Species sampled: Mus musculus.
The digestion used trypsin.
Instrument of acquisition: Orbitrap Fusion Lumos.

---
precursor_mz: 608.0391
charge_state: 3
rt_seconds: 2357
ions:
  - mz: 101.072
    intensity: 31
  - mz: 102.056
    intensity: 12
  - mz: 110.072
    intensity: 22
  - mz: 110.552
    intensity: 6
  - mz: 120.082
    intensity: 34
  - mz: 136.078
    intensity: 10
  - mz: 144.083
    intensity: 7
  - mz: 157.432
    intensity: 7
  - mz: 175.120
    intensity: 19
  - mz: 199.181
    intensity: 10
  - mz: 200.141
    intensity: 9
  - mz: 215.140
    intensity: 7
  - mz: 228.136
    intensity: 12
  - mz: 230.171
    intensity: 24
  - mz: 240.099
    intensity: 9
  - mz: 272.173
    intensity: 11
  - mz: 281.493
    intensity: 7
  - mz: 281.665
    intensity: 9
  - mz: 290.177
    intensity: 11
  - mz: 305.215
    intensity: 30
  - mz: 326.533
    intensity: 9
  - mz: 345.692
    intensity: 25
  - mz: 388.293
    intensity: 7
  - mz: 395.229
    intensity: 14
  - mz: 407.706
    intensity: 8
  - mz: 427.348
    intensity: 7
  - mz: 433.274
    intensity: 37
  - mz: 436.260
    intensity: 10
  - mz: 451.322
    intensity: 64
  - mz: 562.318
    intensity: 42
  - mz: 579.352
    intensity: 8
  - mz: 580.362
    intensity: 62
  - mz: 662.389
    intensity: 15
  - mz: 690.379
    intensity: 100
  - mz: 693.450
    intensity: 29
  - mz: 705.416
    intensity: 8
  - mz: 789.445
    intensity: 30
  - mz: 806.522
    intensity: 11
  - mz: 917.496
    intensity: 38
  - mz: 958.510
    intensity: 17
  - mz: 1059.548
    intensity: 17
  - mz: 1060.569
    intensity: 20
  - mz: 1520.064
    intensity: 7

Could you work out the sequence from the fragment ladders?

Precursor m/z 608.0391 at 3+ works out to 1821.095 Da neutral mass.

The y ions, taken from the C-terminus, build up from water plus a proton (19.018):
y1 451.322: +432.304 = K(+304.21)
y2 580.362: +129.040 = E
y3 693.450: +113.088 = L/I
y4 806.522: +113.072 = L/I
Remainder from the last y ion to MH+: 1015.58 = a stretch of undetermined residues

With a proton (1.007) as the starting point, the b ladder from the N-terminus reads:
b1 433.274: +432.267 = Q with the terminal +304.21
b2 562.318: +129.044 = E
b3 690.379: +128.061 = Q
b4 789.445: +99.066 = V
b5 917.496: +128.051 = Q

Given the precursor mass, the b ion at 917.496 and the y ion at 806.522 break bonds that are 99.09 apart: V

Peptide: (+304.21)-QEQVQVLIEK(+304.21) | calculated mass: 1821.086 Da. Telling L from I takes more than these masses.

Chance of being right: 0.99
Peaks accounted for: y1 = 451.322, y2 = 580.362, y3 = 693.450, y4 = 806.522, b1 = 433.274, b2 = 562.318, b3 = 690.379, b4 = 789.445, b5 = 917.496, a3 = 662.389, QV-28 internal = 200.141, QV internal = 228.136, Imm-Q = 101.072, Imm-E = 102.056, cleaved tag = 305.215